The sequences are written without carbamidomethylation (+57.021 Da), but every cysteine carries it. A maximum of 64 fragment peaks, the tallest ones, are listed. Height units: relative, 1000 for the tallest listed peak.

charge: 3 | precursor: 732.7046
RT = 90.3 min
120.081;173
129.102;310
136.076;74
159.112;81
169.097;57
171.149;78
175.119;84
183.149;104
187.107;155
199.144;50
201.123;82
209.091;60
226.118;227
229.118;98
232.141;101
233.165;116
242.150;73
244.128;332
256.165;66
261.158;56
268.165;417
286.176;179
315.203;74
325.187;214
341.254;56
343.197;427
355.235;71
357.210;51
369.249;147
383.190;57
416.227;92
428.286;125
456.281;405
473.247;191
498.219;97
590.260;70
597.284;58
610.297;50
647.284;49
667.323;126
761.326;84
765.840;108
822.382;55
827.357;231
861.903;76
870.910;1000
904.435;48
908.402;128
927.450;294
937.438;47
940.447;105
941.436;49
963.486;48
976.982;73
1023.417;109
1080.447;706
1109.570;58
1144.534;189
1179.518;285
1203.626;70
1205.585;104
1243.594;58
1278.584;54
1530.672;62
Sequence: DKVLPLGDDVGFICGHGPGSR, 99%
Modified residues: only the fixed ones; Error: +5.7 ppm; Intensity explained: 61%; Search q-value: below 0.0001; Residues whose order the peaks leave open: D1-K2, G7-D9, P18-S20
Assignments: 120.08: F immonium | 175.12: y1 | 226.12: b2-H2O | 233.17: int. FI-CO | 244.13: b2 | 261.16: int. FI | 268.17: b5-H2O 2+ | 315.20: a3 | 325.19: b3-H2O | 341.25: int. KVL | 343.20: b3 | 383.19: int. PLGD | 416.23: y4 | 428.29: a4 | 456.28: b4 | 473.25: y5 | 498.22: int. PLGDD | 597.28: int. PLGDDV | 610.30: y6 | 667.32: y7 | 765.84: y15 2+ | 822.38: y16 2+ | 827.36: y8 | 861.90: y17-H2O 2+ | 870.91: y17 2+ | 927.45: y18 2+ | 940.45: y9 | 976.98: y19 2+ | 1109.57: b11 | 1144.53: y11 | 1243.59: y12 | 1530.67: y15

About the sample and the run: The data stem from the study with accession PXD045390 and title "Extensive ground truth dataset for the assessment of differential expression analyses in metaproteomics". Digestion was done with trypsin. The measurements used Orbitrap Exploris 480 as the mass spectrometer and HCD for fragmentation.